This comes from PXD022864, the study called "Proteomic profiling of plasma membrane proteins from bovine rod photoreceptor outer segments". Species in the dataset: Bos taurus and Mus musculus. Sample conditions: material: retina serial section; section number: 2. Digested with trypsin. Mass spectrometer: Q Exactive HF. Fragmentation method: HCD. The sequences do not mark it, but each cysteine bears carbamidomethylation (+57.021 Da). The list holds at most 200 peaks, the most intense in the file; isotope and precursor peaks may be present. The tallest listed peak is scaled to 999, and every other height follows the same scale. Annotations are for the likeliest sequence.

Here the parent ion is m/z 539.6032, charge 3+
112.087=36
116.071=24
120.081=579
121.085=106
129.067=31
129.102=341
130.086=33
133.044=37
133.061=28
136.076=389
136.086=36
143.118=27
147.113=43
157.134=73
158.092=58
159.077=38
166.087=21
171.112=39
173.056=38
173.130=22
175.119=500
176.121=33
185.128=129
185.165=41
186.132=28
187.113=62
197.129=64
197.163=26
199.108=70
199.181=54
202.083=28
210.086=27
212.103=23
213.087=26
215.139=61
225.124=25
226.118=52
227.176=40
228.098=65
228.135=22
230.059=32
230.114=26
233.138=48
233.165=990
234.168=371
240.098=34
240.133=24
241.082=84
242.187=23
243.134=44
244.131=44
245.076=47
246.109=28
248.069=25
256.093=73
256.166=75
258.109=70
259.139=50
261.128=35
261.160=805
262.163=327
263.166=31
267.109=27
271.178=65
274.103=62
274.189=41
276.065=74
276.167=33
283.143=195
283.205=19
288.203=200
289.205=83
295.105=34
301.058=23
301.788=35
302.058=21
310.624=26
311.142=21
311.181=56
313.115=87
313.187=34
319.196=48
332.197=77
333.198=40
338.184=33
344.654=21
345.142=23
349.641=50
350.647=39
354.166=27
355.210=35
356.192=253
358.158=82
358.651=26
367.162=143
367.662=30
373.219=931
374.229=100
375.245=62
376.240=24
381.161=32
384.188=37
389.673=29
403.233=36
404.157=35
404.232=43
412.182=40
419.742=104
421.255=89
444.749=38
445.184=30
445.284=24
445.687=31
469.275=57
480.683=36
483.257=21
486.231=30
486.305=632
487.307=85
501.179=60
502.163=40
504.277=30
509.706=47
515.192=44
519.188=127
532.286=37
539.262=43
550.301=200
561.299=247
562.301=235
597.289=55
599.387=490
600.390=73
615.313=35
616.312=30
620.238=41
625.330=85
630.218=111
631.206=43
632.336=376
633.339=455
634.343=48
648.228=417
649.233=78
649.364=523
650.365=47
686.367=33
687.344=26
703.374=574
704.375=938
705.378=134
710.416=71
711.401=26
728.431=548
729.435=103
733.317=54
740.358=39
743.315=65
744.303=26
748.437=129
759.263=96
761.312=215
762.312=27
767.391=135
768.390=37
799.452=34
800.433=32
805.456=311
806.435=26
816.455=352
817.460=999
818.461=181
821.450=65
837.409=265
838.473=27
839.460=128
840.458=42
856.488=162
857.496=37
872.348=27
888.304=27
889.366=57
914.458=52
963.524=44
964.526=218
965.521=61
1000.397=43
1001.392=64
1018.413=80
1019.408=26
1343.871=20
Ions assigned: 112.087 immonium R-NH3; 133.044 a1; 158.092 y1-NH3; 175.119 y1; 176.121 y1 isotope; 187.113 y3^2+; 248.069 a2; 259.139 y2-NH3; 276.065 b2; 276.167 y2; 355.210 y3-H2O; 356.192 y3-NH3; 358.158 internal DEI; 373.219 y3; 381.161 b6^2+; 404.157 b3; 419.742 y7-H2O^2+; 469.275 y4-NH3; 486.305 y4; 487.307 y4 isotope; 501.179 b4-H2O; 502.163 b4-NH3; 509.706 b8^2+; 519.188 b4; 599.387 y5; 600.390 y5 isotope; 620.238 a5; 630.218 b5-H2O; 631.206 b5-NH3; 648.228 b5; 649.233 b5 isotope; 710.416 y6-H2O; 711.401 y6-NH3; 728.431 y6; 729.435 y6 isotope; 733.317 a6; 761.312 b6; 762.312 b6 isotope; 838.473 y7-H2O; 839.460 y7-NH3; 840.458 y7-NH3 isotope; 856.488 y7; 857.496 y7 isotope; 872.348 b7-NH3; 889.366 b7; 1000.397 b8-H2O; 1001.392 b8-NH3; 1018.413 b8; 1019.408 b8 isotope
Best match: CDKDEIQEILPTR, 0.99
Modified residues: only the fixed ones | Formula: C67H113N19O25S | Theoretical neutral mass: 1615.7876 Da | Precursor error: +0.1 ppm | Share of listed intensity explained: 29% | Bond coverage: 11 of 12 | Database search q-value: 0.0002 | Observed mass: 1615.788 Da